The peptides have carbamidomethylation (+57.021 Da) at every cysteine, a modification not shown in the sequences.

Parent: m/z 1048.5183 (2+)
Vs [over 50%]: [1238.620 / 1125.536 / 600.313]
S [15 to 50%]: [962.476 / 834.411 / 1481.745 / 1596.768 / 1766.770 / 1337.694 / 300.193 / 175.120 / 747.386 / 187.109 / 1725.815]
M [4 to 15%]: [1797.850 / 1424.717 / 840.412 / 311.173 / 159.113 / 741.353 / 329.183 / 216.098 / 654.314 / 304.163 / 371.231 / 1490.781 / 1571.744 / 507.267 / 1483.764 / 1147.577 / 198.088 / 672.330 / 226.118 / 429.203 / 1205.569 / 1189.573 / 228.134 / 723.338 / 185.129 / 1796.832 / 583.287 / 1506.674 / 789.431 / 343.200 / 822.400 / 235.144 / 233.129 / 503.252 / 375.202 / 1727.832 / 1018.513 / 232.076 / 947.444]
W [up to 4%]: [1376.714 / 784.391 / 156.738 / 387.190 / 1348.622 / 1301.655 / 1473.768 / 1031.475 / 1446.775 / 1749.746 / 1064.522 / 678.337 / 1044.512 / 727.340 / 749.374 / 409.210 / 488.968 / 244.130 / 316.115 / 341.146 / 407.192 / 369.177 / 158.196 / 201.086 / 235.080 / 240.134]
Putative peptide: SVIAEDGSVLYQSFPQAER
ID confidence: secure, 99%
Theoretical neutral mass: 2095.0222 Da
Precursor mass error: -0.1 ppm
Cleavages seen: 17 of 18
Measured neutral mass: 2095.022 Da
Order not shown by the fragments: S1-V2
Matched peaks: 175.120 (y1), 304.163 (y2), 375.202 (y3), 503.252 (y4), 600.313 (y5), 747.386 (y6), 834.411 (y7), 962.476 (y8), 1125.536 (y9), 1238.620 (y10), 1337.694 (y11), 1424.717 (y12), 1481.745 (y13), 1596.768 (y14), 1725.815 (y15), 1796.832 (y16), 187.109 (b2), 300.193 (b3), 371.231 (b4), 672.330 (b7), 583.287 (y5-NH3), 654.314 (b7-H2O), 741.353 (b8-H2O), 840.412 (b9-H2O), 159.113 (a2), 185.129 (int. IA), 198.088 (int. QS-H2O), 201.086 (int. AE), 216.098 (int. QS), 226.118 (int. PQ), 244.130 (int. GSV), 316.115 (int. AED), 429.203 (int. IAED)

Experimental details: Species sampled: Enterobacter cloacae. Experimental condition: strain: ATCC 23355; material: cell lysate; extract: streptavidin enrichment of click-labelled proteins. Proteolysis: trypsin. The instrument used was Q Exactive Plus. Processing: isotope clusters collapsed and converted to charge 1; other peaks left as measured.